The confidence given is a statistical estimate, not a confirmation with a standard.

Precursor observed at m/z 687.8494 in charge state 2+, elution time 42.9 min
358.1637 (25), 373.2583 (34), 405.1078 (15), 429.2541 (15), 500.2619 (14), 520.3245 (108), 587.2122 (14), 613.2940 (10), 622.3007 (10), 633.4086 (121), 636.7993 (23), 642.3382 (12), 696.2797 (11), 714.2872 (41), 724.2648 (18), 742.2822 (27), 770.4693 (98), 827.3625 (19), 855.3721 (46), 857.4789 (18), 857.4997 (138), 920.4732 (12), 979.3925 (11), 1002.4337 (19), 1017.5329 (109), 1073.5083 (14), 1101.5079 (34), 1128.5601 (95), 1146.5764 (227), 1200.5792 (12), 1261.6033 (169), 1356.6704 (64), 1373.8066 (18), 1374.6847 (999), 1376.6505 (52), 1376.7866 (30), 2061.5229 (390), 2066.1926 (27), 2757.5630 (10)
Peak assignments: 373.2583 is y3; 520.3245 is y4; 633.4086 is y5; 770.4693 is y6; 857.4997 is y7; 429.2541 is y7++; 1017.5329 is y8; 1146.5764 is y9; 1261.6033 is y10; 358.1637 is b3; 742.2822 is b6; 855.3721 is b7; 1002.4337 is b8; 1101.5079 is b9; 1200.5792 is b10; 500.2619 is y8-H2O++; 1128.5601 is y9-H2O; 622.3007 is y10-H2O++; 587.2122 is b5-H2O; 724.2648 is b6-H2O; 714.2872 is a6; 1073.5083 is a9; 1374.6847 is prec; 405.1078 is internal DEC[+57.0215]
Ranking:
- LDEC[+57.0215]SHLFVVR (confidence 0.99)
PTMs: carbamidomethylation on C4
Bond coverage: 10 of 10
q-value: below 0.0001
Source protein: Ribosome assembly factor mrt4 (EDS130_LOCUS43265, A0A815U0Z9)
Position in protein: 39-49
Neutral mass: 1373.684 Da

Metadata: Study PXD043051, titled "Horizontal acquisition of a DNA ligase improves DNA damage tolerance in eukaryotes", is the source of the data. The sample is from Adineta vaga. Sample details: material: whole animal soluble protein extract. Proteins were cut into peptides with trypsin. Instrument | timsTOF Pro.